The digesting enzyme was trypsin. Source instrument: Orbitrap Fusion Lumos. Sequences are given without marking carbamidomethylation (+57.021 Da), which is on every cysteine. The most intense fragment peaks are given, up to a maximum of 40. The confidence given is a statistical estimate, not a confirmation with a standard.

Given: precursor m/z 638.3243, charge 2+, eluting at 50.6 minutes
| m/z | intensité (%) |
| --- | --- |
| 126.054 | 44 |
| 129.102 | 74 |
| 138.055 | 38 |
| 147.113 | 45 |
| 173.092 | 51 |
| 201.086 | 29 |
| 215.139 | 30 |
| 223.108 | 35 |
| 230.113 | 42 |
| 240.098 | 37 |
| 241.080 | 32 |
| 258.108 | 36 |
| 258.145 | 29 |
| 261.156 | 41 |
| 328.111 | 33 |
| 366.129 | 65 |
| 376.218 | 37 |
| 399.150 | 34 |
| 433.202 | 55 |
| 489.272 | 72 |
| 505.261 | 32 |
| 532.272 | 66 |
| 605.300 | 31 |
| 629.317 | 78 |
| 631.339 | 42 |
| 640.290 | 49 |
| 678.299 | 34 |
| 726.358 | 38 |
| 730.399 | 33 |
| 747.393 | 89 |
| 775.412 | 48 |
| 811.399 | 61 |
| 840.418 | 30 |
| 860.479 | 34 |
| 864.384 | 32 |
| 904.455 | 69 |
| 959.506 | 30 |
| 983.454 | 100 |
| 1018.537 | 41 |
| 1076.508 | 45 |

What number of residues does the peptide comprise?
A total of 11 residues.

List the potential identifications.
QESALELETQK
Estimated confidence: very high

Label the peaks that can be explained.
983.454 -> b(9)-18 | 747.393 -> y(6) | 629.317 -> precursor-18(2+) | 129.102 -> y(1)-18 | 640.290 -> b(6)-18 | 147.113 -> y(1) | 230.113 -> a(2) | 1018.537 -> y(9) | 376.218 -> y(3) | 240.098 -> b(2)-18 | 258.108 -> b(2) | 860.479 -> y(7) | 399.150 -> b(4)-17 | 328.111 -> b(3)-17 | 241.080 -> b(2)-17 | 505.261 -> y(4) | 258.145 -> y(2)-17